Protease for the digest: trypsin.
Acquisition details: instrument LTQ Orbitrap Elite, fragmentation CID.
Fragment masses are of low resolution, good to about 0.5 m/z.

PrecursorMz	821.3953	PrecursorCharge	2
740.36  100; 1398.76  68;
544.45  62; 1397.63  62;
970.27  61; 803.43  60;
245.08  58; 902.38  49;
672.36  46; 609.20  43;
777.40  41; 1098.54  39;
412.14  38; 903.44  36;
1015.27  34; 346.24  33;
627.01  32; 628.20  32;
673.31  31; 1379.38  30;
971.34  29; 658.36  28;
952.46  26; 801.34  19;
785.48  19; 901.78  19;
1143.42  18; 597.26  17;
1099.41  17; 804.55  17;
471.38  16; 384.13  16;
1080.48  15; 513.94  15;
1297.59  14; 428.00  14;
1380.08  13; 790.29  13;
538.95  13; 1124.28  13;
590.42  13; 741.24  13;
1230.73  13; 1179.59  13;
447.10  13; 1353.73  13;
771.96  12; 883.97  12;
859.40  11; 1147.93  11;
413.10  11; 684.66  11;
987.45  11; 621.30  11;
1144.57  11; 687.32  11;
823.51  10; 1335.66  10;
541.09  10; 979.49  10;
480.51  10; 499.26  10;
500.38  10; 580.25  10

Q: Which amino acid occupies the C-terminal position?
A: Glutamate, i.e. E.

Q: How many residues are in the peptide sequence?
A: Its length is 14 residues.

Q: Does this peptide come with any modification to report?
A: Yes. The peptide carries the following: cyclisation to pyroglutamate on the N-terminus.

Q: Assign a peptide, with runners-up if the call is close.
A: (pyro)-QYHSQLTEKPTTPE
ID confidence: 0.99
Alternative assignments: none found

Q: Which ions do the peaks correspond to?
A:
| m/z | ion |
|---|---|
| 245.08 | y2+ |
| 346.24 | y3+ |
| 384.13 | a3+ |
| 412.14 | b3+ |
| 413.10 | b3+ iso1 |
| 447.10 | y4+ |
| 499.26 | b4+ |
| 544.45 | y5+ |
| 609.20 | b5-H2O+ |
| 627.01 | b5+ |
| 672.36 | y6+ |
| 740.36 | b6+ |
| 741.24 | b6+ iso1 |
| 801.34 | y7+ |
| 902.38 | y8+ |
| 903.44 | y8+ iso1 |
| 952.46 | b8-H2O+ |
| 970.27 | b8+ |
| 971.34 | b8+ iso1 |
| 1015.27 | y9+ |
| 1080.48 | b9-H2O+ |
| 1098.54 | b9+ |
| 1099.41 | b9+ iso1 |
| 1143.42 | y10+ |
| 1144.57 | y10+ iso1 |
| 1230.73 | y11+ |
| 1397.63 | b12+ |
| 1398.76 | b12+ iso1 |

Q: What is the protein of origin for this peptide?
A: Uncharacterized HTH-type transcriptional regulator YijO (yijO, P32677), residues 270 to 283.